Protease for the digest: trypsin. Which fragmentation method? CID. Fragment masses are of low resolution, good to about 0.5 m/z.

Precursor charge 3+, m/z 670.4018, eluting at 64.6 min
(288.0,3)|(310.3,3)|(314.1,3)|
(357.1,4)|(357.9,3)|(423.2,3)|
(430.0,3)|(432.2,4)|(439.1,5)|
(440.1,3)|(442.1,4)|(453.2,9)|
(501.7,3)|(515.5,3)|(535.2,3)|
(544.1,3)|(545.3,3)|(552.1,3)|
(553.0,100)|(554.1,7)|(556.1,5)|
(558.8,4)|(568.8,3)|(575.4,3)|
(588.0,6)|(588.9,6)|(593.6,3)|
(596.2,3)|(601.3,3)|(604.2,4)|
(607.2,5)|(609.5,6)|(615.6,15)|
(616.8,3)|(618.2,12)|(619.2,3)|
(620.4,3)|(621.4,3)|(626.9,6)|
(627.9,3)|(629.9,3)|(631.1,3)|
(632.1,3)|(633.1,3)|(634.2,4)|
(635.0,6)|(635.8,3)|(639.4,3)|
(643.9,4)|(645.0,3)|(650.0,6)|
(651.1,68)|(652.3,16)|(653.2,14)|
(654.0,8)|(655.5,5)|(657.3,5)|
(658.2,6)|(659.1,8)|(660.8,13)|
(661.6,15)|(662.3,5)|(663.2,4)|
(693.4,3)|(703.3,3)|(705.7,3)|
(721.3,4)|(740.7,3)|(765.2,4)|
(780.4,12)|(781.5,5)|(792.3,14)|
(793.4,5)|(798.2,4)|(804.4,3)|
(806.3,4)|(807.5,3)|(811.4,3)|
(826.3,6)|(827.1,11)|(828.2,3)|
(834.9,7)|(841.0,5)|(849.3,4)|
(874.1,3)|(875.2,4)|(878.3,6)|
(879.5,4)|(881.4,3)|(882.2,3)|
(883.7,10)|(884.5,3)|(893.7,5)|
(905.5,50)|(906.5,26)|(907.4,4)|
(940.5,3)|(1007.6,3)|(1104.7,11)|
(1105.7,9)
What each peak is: b10^2+ or y4-17 at 453.2 | y10^2+ at 553.0 | b13^2+ at 615.6 | b7-18 at 618.2 | b7-18 isotope at 619.2 | b8 at 693.4 | y7 at 780.4 | y7 isotope at 781.5 | b9 at 792.3 | b9 isotope at 793.4 | b17^2+ at 827.1 | b18^2+ at 883.7 | b10 at 905.5 | b10 isotope at 906.5 | y9 at 1007.6 | y10 at 1104.7 | y10 isotope at 1105.7
Rank 1: GVTIAHGGVIPNINPVLLPK
How sure: toss-up
Not ruled out: GVTIAHGGVLPNINPVLLPK [toss-up]
The sequence fits with Ile and with Leu.